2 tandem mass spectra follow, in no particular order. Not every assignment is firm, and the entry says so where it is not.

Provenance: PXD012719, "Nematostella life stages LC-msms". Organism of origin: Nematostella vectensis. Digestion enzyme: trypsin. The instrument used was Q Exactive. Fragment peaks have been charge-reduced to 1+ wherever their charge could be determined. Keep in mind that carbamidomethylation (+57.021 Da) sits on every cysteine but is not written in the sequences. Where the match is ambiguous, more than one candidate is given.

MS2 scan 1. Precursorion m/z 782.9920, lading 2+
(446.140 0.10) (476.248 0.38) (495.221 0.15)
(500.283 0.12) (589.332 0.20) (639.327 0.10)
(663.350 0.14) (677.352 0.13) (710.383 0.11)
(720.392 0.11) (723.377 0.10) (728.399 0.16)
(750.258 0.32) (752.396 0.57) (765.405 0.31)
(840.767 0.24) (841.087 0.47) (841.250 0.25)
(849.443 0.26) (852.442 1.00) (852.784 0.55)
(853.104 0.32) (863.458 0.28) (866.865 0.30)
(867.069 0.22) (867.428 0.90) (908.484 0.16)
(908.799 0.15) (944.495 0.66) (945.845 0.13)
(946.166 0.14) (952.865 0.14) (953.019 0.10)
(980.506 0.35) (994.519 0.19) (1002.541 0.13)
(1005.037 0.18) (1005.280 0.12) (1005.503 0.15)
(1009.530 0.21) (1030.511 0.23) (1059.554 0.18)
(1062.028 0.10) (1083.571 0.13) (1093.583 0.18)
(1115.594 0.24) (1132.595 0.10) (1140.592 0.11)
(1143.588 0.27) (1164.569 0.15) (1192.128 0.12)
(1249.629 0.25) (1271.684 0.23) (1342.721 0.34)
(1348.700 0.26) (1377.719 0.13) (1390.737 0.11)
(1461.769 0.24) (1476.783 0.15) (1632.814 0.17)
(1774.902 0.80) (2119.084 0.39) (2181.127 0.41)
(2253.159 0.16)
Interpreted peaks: no assignments
Candidate peptides: unassigned

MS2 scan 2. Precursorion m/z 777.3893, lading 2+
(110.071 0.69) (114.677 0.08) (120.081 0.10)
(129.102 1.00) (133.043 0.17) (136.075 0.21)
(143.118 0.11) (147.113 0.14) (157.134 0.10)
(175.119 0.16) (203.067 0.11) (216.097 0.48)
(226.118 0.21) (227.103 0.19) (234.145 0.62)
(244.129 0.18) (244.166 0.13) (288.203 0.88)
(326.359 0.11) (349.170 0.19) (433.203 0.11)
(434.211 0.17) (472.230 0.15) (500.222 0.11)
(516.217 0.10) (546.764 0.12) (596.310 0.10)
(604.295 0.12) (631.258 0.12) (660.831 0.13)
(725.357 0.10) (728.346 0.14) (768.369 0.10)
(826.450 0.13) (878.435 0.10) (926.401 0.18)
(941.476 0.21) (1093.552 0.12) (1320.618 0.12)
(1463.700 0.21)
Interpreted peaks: immonium H at 110.07, immonium F at 120.08, y1-18 at 129.10, y1 at 147.11, internal DS at 203.07, b2 at 216.10, y2 at 234.15, y3 at 349.17, b7(2+) at 433.20, a4 at 472.23, b4 at 500.22, b9(2+) at 546.76, y10(2+) at 596.31, b11(2+) at 660.83, b6 at 728.35, prec-18(2+) at 768.37, y7 at 826.45, y8 at 941.48, b11 at 1320.62
Candidate peptides:
- TNFHLDHVQLDSK [0.99]